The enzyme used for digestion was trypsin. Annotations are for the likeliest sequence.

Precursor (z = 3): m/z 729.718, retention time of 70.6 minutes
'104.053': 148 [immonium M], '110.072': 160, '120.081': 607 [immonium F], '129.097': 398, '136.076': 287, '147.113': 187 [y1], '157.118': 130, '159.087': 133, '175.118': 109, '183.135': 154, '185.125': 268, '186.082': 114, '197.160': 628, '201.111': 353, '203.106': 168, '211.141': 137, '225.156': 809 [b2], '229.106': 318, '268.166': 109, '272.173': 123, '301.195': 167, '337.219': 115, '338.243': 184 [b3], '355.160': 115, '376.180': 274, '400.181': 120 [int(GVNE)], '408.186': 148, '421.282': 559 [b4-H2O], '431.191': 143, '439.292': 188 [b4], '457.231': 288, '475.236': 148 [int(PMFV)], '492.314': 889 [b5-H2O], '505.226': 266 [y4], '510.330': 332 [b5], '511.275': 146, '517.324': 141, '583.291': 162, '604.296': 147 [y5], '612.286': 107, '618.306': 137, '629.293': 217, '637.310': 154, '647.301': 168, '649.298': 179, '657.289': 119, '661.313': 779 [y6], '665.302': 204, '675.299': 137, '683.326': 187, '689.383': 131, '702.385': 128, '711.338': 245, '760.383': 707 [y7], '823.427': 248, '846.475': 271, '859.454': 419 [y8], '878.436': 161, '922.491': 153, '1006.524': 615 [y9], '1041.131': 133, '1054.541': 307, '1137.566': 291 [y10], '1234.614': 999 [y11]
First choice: [+26.0157]-VVITAPSSTAPMFVVGVNEDK
Reliability: strong
Calculated mass: 2186.1293 Da
Bond coverage: 13 of 20
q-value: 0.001
Residues whose order the peaks leave open: V1-V2, P6-A10, N18-D20